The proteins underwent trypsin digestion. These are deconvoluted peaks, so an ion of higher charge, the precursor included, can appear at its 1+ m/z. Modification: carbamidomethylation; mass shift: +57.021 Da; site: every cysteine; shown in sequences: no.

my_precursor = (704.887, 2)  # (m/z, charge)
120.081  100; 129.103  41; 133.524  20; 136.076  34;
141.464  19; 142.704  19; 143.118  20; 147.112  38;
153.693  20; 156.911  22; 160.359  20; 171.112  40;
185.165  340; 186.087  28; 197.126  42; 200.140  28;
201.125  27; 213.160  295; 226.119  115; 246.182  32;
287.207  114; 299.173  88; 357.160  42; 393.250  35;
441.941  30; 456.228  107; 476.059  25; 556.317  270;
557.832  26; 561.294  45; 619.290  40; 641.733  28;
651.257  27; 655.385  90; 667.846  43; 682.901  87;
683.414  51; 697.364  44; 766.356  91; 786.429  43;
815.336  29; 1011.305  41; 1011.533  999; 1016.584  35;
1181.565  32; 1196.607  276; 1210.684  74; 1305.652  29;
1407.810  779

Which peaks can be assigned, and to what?
147.11 → y1
246.18 → y2
393.25 → y3
556.32 → y4
655.39 → y5
786.43 → y6
1011.53 → y8
1196.61 → y10
213.16 → b2
129.10 → y1-H2O
185.17 → a2
143.12 → internal LG-CO
171.11 → internal LG
186.09 → internal GQ
226.12 → internal QP
299.17 → internal LGQ
357.16 → internal PQM
456.23 → internal PQMV
619.29 → internal PQMVY
766.36 → internal PQMVYF
120.08 → immonium F
136.08 → immonium Y

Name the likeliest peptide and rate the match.
VLGQPQMVYFVK, probability 0.99

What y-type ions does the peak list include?
y1, y2, y3, y4, y5, y6, y8 and y10.